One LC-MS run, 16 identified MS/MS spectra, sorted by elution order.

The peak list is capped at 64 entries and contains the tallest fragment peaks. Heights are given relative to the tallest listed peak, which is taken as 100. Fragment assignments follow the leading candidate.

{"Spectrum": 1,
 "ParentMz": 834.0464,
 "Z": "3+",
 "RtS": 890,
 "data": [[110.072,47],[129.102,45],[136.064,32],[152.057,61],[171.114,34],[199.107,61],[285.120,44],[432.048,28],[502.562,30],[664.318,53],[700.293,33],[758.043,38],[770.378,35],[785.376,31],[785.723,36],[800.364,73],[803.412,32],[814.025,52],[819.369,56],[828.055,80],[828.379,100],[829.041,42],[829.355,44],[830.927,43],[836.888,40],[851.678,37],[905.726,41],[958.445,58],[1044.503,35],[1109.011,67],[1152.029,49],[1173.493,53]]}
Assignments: y2 +HE at 285.120, y6 at 700.293, y10 at 1173.493, y14++ at 836.888, y16++ +KD at 958.445, y20+++ at 800.364, b2 +TP at 199.107, b7 at 828.379, b11++ at 664.318, a2 at 171.114, parent-H2O+++ at 828.055, immonium H at 110.072
Interpretation: TPEQEKDKSHFTDKETGQEHE (prob. 0.90)
Modified residues: none | Theoretical neutral mass: 2499.1150 Da | Intensity explained: 45% | Bonds covered: 7 of 20 | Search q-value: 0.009 | Protein's organism: Homo sapiens | Stretches of unproven order: E3-E5, K6-D7, K8-F11, T12-E15, T16-E19, H20-E21

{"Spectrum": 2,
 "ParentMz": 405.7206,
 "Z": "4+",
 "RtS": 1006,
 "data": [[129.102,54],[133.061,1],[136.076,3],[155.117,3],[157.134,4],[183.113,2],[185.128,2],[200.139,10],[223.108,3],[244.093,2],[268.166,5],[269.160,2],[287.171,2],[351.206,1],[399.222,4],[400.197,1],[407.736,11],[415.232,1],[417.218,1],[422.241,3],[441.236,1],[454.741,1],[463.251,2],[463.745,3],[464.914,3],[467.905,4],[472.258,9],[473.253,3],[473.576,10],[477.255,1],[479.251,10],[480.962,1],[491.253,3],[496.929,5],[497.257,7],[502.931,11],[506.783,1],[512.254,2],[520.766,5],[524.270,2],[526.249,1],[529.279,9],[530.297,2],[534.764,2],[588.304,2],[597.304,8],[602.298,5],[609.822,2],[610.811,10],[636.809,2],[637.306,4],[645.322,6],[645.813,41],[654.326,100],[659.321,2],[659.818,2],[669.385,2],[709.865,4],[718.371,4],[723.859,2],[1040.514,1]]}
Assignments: y1 +N at 133.061, y3 +RQ at 417.218, y6++ +QRI at 407.736, y7++ +E at 472.258, y8++ +N at 529.279, y9++ +Y at 610.811, y10++ +S at 654.326, y11++ +K at 718.371, y11+++ at 479.251, y12+++ +A at 502.931, b2 +LA at 185.128, y2-NH3 at 244.093, y3-NH3 at 400.197, y5-NH3 at 669.385, y6-NH3++ at 399.222, y7-H2O++ at 463.251, y7-NH3++ at 463.745, y8-NH3 at 1040.514, y8-NH3++ at 520.766, y9-NH3++ at 602.298, y10-H2O++ at 645.322, y10-NH3++ at 645.813, y11-NH3++ at 709.865, a2 at 157.134, internal AK at 200.139, internal AKS-H2O at 269.160, internal AKS at 287.171, immonium Y at 136.076
Interpretation: LAKSYNEQRIRQN (prob. 0.99)
Modified residues: none | Theoretical neutral mass: 1618.8540 Da | Intensity explained: 65% | Bonds covered: 9 of 12 | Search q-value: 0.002 | Stretches of unproven order: Q8-I10, R11-Q12

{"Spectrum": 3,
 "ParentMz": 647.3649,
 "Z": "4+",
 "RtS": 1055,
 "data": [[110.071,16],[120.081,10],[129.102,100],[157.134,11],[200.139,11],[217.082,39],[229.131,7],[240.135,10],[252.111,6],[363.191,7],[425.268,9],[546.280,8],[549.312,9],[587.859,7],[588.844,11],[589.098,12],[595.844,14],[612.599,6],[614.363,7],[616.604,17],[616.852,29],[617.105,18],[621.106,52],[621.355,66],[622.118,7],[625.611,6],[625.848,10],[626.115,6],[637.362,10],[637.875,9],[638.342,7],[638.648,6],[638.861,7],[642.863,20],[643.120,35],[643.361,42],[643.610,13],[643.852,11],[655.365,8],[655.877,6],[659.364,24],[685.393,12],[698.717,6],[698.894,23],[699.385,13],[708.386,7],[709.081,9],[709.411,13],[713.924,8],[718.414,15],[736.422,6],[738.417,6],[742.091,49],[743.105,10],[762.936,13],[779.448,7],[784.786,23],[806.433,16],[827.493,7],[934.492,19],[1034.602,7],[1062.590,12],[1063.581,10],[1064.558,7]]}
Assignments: y3 +KES at 363.191, y13++ at 698.894, y14++ +K at 762.936, y17+++ +FQK at 643.361, b4 at 546.280, b5 +L at 659.364, b6 +F at 806.433, b7 +Q at 934.492, b8 +K at 1062.590, b9++ +K at 595.844, b17+++ at 685.393, b18+++ +V at 718.414, b19+++ +A at 742.091, b20+++ +K at 784.786, y2-H2O at 217.082, y12-H2O++ at 621.355, b10-H2O++ at 655.365, parent-H2O++++ at 642.863, internal KA at 200.139, immonium H at 110.071, immonium F at 120.081, parent-H2O++++ isotope at 643.120
Interpretation: NRQFLFQKKHVGRSKAQVAKES (prob. 0.90)
Modified residues: none | Theoretical neutral mass: 2585.4303 Da | Intensity explained: 48% | Bonds covered: 10 of 21 | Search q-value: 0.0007 | Protein's organism: Homo sapiens | Stretches of unproven order: N1-F4, H10-Q17, E21-S22

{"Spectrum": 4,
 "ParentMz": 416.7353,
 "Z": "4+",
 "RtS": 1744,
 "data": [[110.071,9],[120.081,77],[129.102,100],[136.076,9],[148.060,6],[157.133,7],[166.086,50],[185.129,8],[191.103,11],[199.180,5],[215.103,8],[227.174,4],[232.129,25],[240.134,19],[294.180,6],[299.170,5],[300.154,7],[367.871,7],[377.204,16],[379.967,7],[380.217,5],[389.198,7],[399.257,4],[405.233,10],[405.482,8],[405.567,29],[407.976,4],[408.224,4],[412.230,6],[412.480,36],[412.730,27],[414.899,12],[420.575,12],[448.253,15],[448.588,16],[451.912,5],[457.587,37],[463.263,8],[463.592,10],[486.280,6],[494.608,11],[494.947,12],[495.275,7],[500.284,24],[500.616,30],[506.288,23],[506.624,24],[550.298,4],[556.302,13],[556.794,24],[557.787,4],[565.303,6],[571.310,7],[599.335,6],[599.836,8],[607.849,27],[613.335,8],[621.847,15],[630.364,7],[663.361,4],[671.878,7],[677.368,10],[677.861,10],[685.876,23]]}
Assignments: y1 +F at 166.086, y2 +K at 294.180, b5 at 599.335, b10++ at 565.303, b10+++ at 377.204, b11++ +I at 621.847, b11+++ at 414.899, b12++ +Q at 685.876, b12+++ at 457.587, b13+++ +K at 500.284, b10-H2O++ at 556.302, b10-NH3++ at 556.794, b11-NH3++ at 613.335, b12-NH3++ at 677.368, parent-H2O++++ at 412.230, parent-NH3++++ at 412.480, immonium F at 120.081, parent-NH3++++ isotope at 412.730, b13+++ isotope at 500.616
Interpretation: SARQRLRCASIQKF (prob. 0.90)
Modified residues: none | Theoretical neutral mass: 1662.9100 Da | Intensity explained: 44% | Bonds covered: 5 of 13 | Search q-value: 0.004 | Protein's organism: Bos taurus | Stretches of unproven order: S1-R5, L6-S10

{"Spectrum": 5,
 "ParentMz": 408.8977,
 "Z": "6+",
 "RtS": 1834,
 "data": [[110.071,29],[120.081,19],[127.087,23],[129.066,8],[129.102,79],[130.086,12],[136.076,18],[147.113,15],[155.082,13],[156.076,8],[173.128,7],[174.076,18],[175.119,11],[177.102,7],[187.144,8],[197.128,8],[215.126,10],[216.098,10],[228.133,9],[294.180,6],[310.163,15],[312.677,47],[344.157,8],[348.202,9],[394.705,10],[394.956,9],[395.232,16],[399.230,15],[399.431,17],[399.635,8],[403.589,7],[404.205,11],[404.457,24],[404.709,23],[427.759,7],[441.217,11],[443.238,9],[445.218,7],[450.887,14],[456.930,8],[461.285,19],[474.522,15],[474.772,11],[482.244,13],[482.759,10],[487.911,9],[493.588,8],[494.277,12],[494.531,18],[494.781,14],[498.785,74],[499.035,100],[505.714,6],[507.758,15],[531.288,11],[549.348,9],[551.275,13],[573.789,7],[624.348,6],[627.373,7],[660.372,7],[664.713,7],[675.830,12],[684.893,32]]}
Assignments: y1 +R at 175.119, y4 +GTK at 461.285, y5 +Y at 624.348, y5++ at 312.677, y16+++ at 664.713, b2 +TN at 216.098, b3 +Q at 344.157, immonium Y at 136.076
Interpretation: TNQIPMLIRRKETKDYGTKR (prob. 0.90)
Modified residues: none | Theoretical neutral mass: 2447.3431 Da | Intensity explained: 12% | Bonds covered: 6 of 19 | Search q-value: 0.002 | Protein's organism: Homo sapiens | Stretches of unproven order: T1-N2, P5-D15, G17-K19

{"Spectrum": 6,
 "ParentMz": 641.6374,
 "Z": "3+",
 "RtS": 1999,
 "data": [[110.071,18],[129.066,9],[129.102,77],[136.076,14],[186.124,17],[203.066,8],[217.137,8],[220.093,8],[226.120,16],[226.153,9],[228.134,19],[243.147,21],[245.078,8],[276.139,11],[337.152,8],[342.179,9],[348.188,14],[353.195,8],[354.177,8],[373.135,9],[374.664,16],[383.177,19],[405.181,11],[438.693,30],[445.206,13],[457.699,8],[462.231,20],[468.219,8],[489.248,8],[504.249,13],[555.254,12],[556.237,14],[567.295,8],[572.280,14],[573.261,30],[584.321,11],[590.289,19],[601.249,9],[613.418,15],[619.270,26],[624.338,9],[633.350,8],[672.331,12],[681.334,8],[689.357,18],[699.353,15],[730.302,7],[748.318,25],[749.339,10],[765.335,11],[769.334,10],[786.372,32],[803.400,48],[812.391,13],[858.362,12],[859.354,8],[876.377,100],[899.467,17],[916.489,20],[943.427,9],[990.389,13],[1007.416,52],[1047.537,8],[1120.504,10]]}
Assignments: y2 +NS at 220.093, y3 +K at 348.188, y4 +N at 462.231, y5 +Q at 590.289, y6 +V at 689.357, y7 +N at 803.400, y8 +L at 916.489, y9 +M at 1047.537, b2 +M(ox)K at 276.139, b3 +E at 405.181, b4 +V at 504.249, b5 +D at 619.270, b6 +E at 748.318, b6++ at 374.664, b7 +Q at 876.377, b7++ at 438.693, b8 +M at 1007.416, b9 +L at 1120.504, y2-NH3 at 203.066, y4-NH3 at 445.206, y5-H2O at 572.280, y5-NH3 at 573.261, y6-NH3 at 672.331, y7-NH3 at 786.372, y8-NH3 at 899.467, b6-H2O at 730.302, b7-H2O at 858.362, b7-NH3 at 859.354, b8-NH3 at 990.389, internal LN at 228.134, internal NK at 243.147, internal DE at 245.078, internal NVQ at 342.179, internal DEQ at 373.135
Interpretation: M(ox)KEVDEQMLNVQNKNS (prob. 0.98)
Modified residues: oxidation on M1 | Theoretical neutral mass: 1921.8874 Da | Intensity explained: 63% | Bonds covered: 13 of 15 | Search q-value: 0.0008 | Stretches of unproven order: M1-K2, N15-S16

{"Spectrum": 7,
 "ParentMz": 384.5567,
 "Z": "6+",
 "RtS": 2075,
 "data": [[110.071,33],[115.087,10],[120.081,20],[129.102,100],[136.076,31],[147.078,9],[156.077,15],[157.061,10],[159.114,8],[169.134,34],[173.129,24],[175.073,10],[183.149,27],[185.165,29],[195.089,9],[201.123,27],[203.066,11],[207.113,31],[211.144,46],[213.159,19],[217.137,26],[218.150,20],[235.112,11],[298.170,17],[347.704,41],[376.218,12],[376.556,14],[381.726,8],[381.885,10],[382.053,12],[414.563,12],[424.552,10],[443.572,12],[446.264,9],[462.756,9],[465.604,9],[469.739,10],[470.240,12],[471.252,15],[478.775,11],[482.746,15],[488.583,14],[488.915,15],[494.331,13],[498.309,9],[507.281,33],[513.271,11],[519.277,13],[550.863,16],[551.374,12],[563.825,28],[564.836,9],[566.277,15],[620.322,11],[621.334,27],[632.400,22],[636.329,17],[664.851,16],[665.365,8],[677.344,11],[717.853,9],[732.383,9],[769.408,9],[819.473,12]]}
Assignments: y5++ at 347.704, y7++ +ED at 469.739, y8++ +V at 519.277, y10++ +PH at 636.329, y10+++ at 424.552, y11++ +Y at 717.853, y2-H2O at 201.123, parent-NH3^6 at 381.726, immonium H at 110.071, immonium Y at 136.076
Interpretation: KLVSKIAKYPHVEDYRRTV (prob. 0.90)
Modified residues: none | Theoretical neutral mass: 2301.2957 Da | Intensity explained: 18% | Bonds covered: 5 of 18 | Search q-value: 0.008 | Protein's organism: Homo sapiens | Stretches of unproven order: K1-K8, P10-H11, E13-D14, Y15-V19

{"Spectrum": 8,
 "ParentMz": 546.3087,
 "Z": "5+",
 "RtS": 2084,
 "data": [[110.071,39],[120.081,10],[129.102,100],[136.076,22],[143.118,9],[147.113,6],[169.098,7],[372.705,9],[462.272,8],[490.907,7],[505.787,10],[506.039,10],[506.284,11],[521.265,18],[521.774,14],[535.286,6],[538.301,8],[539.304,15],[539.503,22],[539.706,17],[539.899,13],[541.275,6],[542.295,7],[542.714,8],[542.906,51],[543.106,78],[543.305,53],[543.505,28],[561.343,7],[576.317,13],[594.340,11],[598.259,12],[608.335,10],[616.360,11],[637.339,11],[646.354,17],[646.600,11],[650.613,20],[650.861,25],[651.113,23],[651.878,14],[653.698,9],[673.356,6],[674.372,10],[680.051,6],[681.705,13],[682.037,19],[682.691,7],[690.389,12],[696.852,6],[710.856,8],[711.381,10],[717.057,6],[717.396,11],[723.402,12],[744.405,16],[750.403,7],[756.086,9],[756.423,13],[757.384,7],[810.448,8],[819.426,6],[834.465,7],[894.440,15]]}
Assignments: y1 +K at 147.113, y10++ at 616.360, y11++ +A at 651.878, y14++ +VEH at 834.465, y15+++ +I at 594.340, y19+++ at 756.086, y20+++ +Y at 810.448, b4 at 462.272, b5 +V at 561.343, b6 +E at 690.389, b7 +E at 819.426, y1-H2O at 129.102, b2-NH3 at 169.098, b6-NH3 at 673.356, parent-H2O^5 at 542.714, parent-NH3^5 at 542.906, immonium H at 110.071, immonium Y at 136.076, parent-NH3^5 isotope at 543.106, parent-NH3^5 2nd isotope at 543.305, parent-NH3^5 3rd isotope at 543.505, y19+++ isotope at 756.423
Interpretation: KGLYVEEKIVEHAEKQRTLSKNK (prob. 0.99)
Modified residues: none | Theoretical neutral mass: 2726.5079 Da | Intensity explained: 50% | Bonds covered: 10 of 22 | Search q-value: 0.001 | Protein's organism: Homo sapiens | Stretches of unproven order: K1-L3, V10-H12, E14-N22

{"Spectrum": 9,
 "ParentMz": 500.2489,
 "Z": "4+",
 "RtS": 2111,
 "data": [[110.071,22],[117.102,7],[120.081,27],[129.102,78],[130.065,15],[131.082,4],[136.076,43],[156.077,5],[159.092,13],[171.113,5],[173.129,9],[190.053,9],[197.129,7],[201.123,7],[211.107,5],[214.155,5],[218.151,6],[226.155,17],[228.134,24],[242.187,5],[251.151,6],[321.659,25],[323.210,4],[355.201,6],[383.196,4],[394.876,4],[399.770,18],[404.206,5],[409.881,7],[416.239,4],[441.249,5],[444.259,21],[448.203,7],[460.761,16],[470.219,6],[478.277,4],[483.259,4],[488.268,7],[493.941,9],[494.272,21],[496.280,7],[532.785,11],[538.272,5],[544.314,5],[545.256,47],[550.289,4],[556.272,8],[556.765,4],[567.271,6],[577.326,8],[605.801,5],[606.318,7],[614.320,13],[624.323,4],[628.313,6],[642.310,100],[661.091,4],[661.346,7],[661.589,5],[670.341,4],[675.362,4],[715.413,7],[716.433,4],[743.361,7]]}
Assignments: y4 at 448.203, y5 +P at 545.256, y6 +P at 642.310, y6++ at 321.659, y7 +T at 743.361, b2 +VQ at 228.134, b4 +IH at 478.277, b10++ at 628.313, b2-NH3 at 211.107, b3-H2O at 323.210, b9-NH3++ at 538.272, internal PK at 226.155, internal IH at 251.151, immonium H at 110.071, immonium Y at 136.076, immonium W at 159.092
Interpretation: VQIHEKNGWYTPPKEDG (prob. 0.90)
Modified residues: none | Theoretical neutral mass: 1996.9643 Da | Intensity explained: 43% | Bonds covered: 6 of 16 | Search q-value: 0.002 | Stretches of unproven order: V1-Q2, I3-H4, E5-Y10, K14-G17

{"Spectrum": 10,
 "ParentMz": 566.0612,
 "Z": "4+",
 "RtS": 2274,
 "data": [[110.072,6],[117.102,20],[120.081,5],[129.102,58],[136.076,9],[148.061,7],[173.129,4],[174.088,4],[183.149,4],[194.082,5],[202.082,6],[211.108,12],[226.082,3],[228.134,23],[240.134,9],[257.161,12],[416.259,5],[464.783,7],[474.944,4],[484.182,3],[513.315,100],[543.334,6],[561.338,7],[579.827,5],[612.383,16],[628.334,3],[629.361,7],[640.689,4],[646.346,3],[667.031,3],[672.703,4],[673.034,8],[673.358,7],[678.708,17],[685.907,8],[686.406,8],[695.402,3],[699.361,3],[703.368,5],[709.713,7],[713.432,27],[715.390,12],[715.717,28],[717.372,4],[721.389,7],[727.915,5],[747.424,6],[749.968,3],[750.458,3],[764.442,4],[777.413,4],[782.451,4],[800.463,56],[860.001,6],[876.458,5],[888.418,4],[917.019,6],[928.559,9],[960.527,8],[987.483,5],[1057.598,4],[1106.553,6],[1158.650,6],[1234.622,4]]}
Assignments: y4 at 416.259, y5 +P at 513.315, y5++ at 257.161, y6 +V at 612.383, y7 +T at 713.432, y8 +S at 800.463, y9 +K at 928.559, y9++ at 464.783, y10 +E at 1057.598, y11 +T at 1158.650, y11++ at 579.827, y12++ +V at 629.361, y13++ +I at 685.907, y16++ +GYK at 860.001, y17++ +N at 917.019, y18++ +S at 960.527, y18+++ at 640.689, y19+++ +N at 678.708, y20+++ +Q at 721.389, b2 +VQ at 228.134, y8-H2O at 782.451, b2-NH3 at 211.108, b9-NH3 at 987.483, internal NS-CO at 174.088, internal NS at 202.082, immonium Y at 136.076, y13++ isotope at 686.406
Interpretation: VQNSNGYKIVTEKSTVPVRAA (prob. 0.99)
Modified residues: none | Theoretical neutral mass: 2260.2175 Da | Intensity explained: 58% | Bonds covered: 15 of 20 | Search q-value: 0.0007 | Protein's organism: Homo sapiens | Stretches of unproven order: G6-K8, V18-A21

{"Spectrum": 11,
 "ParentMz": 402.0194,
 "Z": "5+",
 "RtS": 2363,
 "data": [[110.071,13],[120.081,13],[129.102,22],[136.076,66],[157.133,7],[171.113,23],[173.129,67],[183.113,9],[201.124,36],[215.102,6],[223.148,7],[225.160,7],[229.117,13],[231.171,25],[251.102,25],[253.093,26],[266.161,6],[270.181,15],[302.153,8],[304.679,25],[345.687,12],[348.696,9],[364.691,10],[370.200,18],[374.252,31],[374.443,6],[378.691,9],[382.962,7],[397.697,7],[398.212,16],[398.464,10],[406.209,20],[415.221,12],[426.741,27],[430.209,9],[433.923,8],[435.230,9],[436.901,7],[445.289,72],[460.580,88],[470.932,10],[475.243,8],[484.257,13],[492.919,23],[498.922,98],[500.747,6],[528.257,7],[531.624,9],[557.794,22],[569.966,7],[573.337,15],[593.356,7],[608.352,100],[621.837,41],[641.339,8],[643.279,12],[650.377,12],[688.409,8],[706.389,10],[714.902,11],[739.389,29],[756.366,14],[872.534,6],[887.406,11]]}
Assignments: y3 +RAK at 374.252, y4 +A at 445.289, y4++ at 223.148, y6 +DK at 688.409, y8 +AL at 872.534, y11++ +ANK at 593.356, y12++ +N at 650.377, y12+++ at 433.923, y13++ +E at 714.902, b2 +SL at 201.124, b4 +VD at 415.221, y1-H2O at 129.102, y13-NH3++ at 706.389, b2-H2O at 183.113, a2 at 173.129, immonium Y at 136.076
Interpretation: SLVDYENANKALDKARAK (prob. 0.99)
Modified residues: none | Theoretical neutral mass: 2005.0593 Da | Intensity explained: 30% | Bonds covered: 9 of 17 | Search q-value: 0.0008 | Protein's organism: Homo sapiens | Stretches of unproven order: S1-L2, V3-D4, A8-K10, A11-L12, D13-K14, R16-K18
Probable second peptide in the scan: LDHKFDLMYAKRA (4+, m/z 402.71): b2 at 229.117, y5 at 608.352, b5 at 641.339, y6 at 739.389, b6 at 756.366

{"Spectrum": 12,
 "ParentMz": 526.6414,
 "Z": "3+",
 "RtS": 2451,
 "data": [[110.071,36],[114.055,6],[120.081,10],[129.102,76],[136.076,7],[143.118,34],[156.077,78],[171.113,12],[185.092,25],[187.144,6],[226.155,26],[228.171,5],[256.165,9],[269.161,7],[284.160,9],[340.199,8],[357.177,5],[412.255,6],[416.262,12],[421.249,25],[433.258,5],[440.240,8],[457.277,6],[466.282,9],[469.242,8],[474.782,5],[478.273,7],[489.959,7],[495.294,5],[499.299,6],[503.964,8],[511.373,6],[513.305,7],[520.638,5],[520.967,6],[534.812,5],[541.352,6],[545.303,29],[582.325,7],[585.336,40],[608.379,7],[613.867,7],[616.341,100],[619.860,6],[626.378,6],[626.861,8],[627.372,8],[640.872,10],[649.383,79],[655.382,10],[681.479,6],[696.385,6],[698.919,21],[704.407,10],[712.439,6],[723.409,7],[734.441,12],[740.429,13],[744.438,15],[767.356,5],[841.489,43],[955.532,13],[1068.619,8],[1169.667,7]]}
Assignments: y1 +H at 156.077, y2 +I at 269.161, y3 +A at 340.199, y4 +E at 469.242, y5 +L at 582.325, y13++ at 704.407, b2 +AV at 171.113, b6 at 681.479, b12++ at 619.860, b13++ +A at 655.382, a2 at 143.118, parent-H2O+++ at 520.638, parent-NH3+++ at 520.967, internal NLE at 357.177, internal LRLK at 511.373, immonium H at 110.071
Interpretation: AVLRLKGSGNLEAIH (prob. 0.99)
Modified residues: none | Theoretical neutral mass: 1576.9049 Da | Intensity explained: 24% | Bonds covered: 7 of 14 | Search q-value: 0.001 | Protein's organism: Homo sapiens | Stretches of unproven order: A1-V2, L3-K6, G7-N10

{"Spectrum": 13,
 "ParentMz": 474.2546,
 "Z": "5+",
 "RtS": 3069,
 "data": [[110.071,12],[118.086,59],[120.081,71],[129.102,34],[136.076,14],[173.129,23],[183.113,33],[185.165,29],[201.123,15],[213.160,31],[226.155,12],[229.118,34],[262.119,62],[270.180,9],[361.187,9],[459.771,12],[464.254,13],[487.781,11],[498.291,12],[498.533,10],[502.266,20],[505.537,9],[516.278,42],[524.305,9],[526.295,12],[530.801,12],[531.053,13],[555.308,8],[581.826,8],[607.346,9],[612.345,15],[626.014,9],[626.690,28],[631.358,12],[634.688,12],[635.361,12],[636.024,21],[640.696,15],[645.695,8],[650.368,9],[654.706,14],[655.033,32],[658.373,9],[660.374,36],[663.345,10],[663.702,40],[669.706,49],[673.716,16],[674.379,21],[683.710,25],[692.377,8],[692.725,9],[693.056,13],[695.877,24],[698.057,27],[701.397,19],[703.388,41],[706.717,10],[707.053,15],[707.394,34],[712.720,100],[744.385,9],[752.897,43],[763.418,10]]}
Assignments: y5 at 516.278, y6 +F at 663.345, b9++ at 524.305, b10++ +D at 581.826, b12++ +LD at 695.877, b12+++ at 464.254, b13++ +N at 752.897, b13+++ at 502.266, b13-NH3++ at 744.385, immonium H at 110.071, immonium F at 120.081
Interpretation: RIIDKNGIHDLDNISFPKQGS (prob. 0.90)
Modified residues: none | Theoretical neutral mass: 2366.2343 Da | Intensity explained: 19% | Bonds covered: 6 of 20 | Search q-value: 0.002 | Protein's organism: Homo sapiens | Stretches of unproven order: R1-H9, L11-D12, I14-S15, P17-S21

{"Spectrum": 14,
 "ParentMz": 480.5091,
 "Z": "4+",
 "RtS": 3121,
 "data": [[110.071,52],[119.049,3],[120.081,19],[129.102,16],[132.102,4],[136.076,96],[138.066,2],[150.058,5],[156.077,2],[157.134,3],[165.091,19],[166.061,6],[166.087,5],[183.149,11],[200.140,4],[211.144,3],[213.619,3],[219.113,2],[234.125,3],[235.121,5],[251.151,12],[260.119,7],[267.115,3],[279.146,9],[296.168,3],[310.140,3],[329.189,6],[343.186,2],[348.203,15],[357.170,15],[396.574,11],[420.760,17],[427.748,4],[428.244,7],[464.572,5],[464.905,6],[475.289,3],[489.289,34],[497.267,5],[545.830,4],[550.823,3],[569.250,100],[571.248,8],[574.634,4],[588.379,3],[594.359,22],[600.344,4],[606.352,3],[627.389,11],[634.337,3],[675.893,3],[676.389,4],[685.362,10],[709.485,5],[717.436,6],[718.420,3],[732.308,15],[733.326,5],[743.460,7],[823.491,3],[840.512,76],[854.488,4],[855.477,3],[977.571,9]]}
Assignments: y1 +M at 150.058, y6 at 743.460, y7 +P at 840.512, y7++ at 420.760, y8 +H at 977.571, y8++ at 489.289, y9++ +I at 545.830, y10++ +P at 594.359, y10+++ at 396.574, y11++ +Y at 675.893, b2 +RC at 260.119, b3 +P at 357.170, b5 +PD at 569.250, b6 +Y at 732.308, y7-NH3 at 823.491, internal PI-CO at 183.149, internal PI at 211.144, internal HP at 235.121, internal IH at 251.151, internal PPD at 310.140, internal PIH at 348.203, immonium H at 110.071, immonium Y at 136.076, y11++ isotope at 676.389
Interpretation: RCPPDYPIHPPRVKLM (prob. 0.99)
Modified residues: none | Theoretical neutral mass: 1918.0070 Da | Intensity explained: 71% | Bonds covered: 9 of 15 | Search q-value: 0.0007 | Protein's organism: Homo sapiens | Stretches of unproven order: R1-C2, P4-D5, P11-L15

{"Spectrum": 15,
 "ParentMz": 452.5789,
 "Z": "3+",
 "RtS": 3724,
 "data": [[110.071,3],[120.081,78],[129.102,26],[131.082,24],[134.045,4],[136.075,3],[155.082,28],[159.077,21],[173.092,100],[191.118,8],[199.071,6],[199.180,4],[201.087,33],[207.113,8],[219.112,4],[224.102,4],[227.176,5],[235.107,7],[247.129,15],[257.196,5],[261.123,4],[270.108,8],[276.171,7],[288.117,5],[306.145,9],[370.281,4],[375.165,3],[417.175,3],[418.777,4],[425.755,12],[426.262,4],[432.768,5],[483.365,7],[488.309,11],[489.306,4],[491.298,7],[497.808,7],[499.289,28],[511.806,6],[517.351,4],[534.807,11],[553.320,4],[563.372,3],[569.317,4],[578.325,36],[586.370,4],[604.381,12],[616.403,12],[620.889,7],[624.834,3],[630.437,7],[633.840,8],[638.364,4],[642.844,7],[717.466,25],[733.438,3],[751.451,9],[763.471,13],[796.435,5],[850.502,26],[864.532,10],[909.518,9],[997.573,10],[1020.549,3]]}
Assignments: y1 +D at 134.045, y2 +L at 247.129, y4 +KL at 488.309, y5 +K at 616.403, y6 +F at 763.471, y7 +S at 850.502, y7++ at 425.755, y8 +F at 997.573, y8++ at 499.289, y9++ +A at 534.807, y10++ +S at 578.325, y11++ +E at 642.844, b2 +AE at 201.087, b3 +S at 288.117, y10-H2O++ at 569.317, y11-H2O++ at 633.840, b3-H2O at 270.108, a2 at 173.092, internal SA-CO at 131.082, internal SA at 159.077, internal AF-CO at 191.118, internal LL-CO at 199.180, internal FS-CO at 207.113, internal AF at 219.112, internal LL at 227.176, internal FS at 235.107, internal KK at 257.196, internal FK at 276.171, internal SAF at 306.145, internal KKL at 370.281, internal KKLL at 483.365, internal SFKK at 491.298, internal FKKL at 517.351, immonium F at 120.081
Interpretation: AESAFSFKKLLD (prob. 0.99)
Modified residues: none | Theoretical neutral mass: 1354.7133 Da | Intensity explained: 71% | Bonds covered: 10 of 11 | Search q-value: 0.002 | Protein's organism: Homo sapiens | Stretches of unproven order: K9-L10

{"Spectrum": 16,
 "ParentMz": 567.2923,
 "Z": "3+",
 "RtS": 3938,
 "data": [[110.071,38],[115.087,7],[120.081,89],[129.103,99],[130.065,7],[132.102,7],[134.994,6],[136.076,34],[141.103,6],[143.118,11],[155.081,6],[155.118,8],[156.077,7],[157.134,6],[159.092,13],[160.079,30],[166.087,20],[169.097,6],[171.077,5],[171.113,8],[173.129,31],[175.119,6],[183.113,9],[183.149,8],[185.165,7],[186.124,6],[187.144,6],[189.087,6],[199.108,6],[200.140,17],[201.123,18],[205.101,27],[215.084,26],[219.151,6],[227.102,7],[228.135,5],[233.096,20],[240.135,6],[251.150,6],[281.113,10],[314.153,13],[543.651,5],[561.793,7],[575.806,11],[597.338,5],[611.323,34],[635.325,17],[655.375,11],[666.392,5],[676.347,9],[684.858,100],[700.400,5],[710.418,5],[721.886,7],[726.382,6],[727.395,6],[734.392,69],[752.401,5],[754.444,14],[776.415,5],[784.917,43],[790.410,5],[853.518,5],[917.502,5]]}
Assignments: y10++ at 575.806, y11++ +A at 611.323, y12++ +F at 684.858, y13++ +V at 734.392, y14++ +T at 784.917, b2 +MT at 233.096, y12-NH3++ at 676.347, b2-H2O at 215.084, b3-H2O at 314.153, a2 at 205.101, internal TV-CO at 173.129, internal TV-H2O at 183.113, internal TV at 201.123, immonium F at 120.081
Interpretation: MTVFACLMGRGMKRV (prob. 0.90)
Modified residues: none | Theoretical neutral mass: 1698.8554 Da | Intensity explained: 48% | Bonds covered: 5 of 14 | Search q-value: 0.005 | Protein's organism: Homo sapiens | Stretches of unproven order: C6-V15

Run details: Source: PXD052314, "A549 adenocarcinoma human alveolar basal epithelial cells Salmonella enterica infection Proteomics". Species in the dataset: Escherichia coli and Homo sapiens. Conditions of this sample: strain: A549; material: cells. Peptides analyzed as is, no protease digest. Instrument used: Orbitrap Exploris 480. Fragmentation used: HCD.